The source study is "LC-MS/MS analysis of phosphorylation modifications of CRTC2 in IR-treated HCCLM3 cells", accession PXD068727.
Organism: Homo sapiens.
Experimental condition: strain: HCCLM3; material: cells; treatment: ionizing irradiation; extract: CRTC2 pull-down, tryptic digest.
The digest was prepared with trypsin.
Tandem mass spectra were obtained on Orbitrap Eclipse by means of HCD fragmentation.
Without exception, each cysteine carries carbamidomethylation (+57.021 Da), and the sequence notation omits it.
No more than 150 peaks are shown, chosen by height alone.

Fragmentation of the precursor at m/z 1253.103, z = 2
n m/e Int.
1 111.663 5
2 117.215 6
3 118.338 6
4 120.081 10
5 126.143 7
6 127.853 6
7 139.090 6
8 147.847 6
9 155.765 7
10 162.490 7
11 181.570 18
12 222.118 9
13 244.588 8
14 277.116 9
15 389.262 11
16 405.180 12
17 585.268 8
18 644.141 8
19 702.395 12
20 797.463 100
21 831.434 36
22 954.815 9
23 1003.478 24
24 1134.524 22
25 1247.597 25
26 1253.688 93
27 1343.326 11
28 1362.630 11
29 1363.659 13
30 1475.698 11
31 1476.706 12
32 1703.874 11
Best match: GAFEQQAAGAVLDLMGDEAQNLTR
Match probability: 90%
Next best: nothing close
Modifications: none
Formula: C105H169N31O38S
Monoisotopic mass: 2504.1966 Da
Explained intensity: 32%
Backbone bonds with an ion: 8 of 23
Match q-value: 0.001
From protein: ATP-dependent RNA helicase DDX54 (DDX54, Q8TDD1)
Protein positions: 702-725
Observed mass: 2504.191 Da
Specificity: one end was not made by the enzyme
Peak identities: y6 at 702.395, y7 at 831.434, y9 at 1003.478, y10 at 1134.524, y11 at 1247.597, y12 at 1362.630, y13 at 1475.698, b4 at 405.180, imm F at 120.081, y13 isotope at 1476.706